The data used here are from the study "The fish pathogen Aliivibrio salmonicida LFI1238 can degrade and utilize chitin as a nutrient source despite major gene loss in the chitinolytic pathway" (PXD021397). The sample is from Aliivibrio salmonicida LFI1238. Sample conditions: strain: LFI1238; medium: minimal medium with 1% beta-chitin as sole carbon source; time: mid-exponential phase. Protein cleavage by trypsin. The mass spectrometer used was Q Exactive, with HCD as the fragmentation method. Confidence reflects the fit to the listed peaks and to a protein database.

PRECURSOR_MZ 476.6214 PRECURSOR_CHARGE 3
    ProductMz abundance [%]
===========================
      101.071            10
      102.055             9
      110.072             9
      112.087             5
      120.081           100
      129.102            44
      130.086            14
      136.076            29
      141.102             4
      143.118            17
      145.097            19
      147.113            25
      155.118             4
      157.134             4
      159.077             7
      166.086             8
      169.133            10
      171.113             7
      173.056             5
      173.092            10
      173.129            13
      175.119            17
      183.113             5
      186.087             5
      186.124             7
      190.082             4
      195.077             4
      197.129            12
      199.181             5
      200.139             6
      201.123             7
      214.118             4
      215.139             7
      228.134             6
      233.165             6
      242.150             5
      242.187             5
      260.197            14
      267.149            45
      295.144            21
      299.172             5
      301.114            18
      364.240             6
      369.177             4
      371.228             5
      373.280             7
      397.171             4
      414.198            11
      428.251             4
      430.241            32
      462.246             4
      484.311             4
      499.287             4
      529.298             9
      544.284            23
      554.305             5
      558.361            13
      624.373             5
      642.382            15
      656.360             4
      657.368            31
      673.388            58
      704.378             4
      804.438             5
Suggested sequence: LKEITGLN(+0.98)GQLLK
Confidence in the match: 0.98
Close rivals: none
Modified residues: deamidation on N8 | Formula: C64H114N16O20 | Monoisotopic mass: 1426.8395 Da | Precursor mass error: +2.0 ppm | Explained intensity: 33% | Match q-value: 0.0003 | Species: Aliivibrio salmonicida | Observed mass: 1426.842 Da | Residues the ladder does not order: L1-K2, T5-G6, G9-Q10
Matched peaks:
  147.113 y1
  260.197 y2
  373.280 y3
  558.361 y5
  673.388 y6
  242.187 b2
  371.228 b3
  484.311 b4
  642.382 b6
  129.102 y1-18
  130.086 y1-17
  656.360 y6-17
  624.373 b6-18
  299.172 int(GQL)
  301.114 int(N(+0.98)GQ)
  414.198 int(LN(+0.98)GQ)
  101.071 imm Q
  102.055 imm E